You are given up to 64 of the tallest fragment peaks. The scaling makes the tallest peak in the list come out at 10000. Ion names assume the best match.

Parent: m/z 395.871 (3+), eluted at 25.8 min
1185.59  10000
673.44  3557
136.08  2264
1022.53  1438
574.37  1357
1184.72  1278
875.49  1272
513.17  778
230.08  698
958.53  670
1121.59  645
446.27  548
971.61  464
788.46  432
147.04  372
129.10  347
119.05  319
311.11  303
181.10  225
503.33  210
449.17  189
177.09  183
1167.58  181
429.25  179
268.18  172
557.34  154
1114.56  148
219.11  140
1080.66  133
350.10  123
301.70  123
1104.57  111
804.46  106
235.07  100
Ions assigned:
177.09 → y2 +SA
446.27 → y4 +RI
574.37 → y5 +K
673.44 → y6 +V
788.46 → y7 +D
875.49 → y8 +S
1022.53 → y9 +M(ox)
311.11 → b2 +YM(ox)
513.17 → b4 +SD
429.25 → y4-NH3
557.34 → y5-NH3
958.53 → y9-CH4SO
449.17 → b4-CH4SO
1185.59 → prec
235.07 → int M(ox)S
350.10 → int M(ox)SD
136.08 → imm. Y
Potential peptides:
* YM(ox)SDVKRISA - very high
Modifications: oxidation on M2
Theoretical neutral mass: 1184.5860 Da
Matched intensity: 81%
Protein: Serine hydroxymethyltransferase, mitochondrial (SHMT2, P34897)
Species: Homo sapiens
Measured neutral mass: 1184.591 Da
Order not fixed by the main ion series: R7-I8, S9-A10

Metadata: Material from Homo sapiens was analysed. HLA-I complexes from SK-N-MC/HLA-A*02:01 cells were immunoprecipitated (bb7.2 then w6/32) and acid-eluted. Peptides were fractionated on monolithic C18 RP-HPLC into pools, then analysed label-free on an Orbitrap Fusion. The sample: run type: fraction series; strain: SK-N-MC expressing HLA-A*02:01; material: cells; health: Ewing sarcoma; treatment: untreated; extract: HLA class I peptides (bb7.2 immunoprecipitation); fraction: 3. Protease digestion: not performed. Which instrument? Orbitrap Fusion.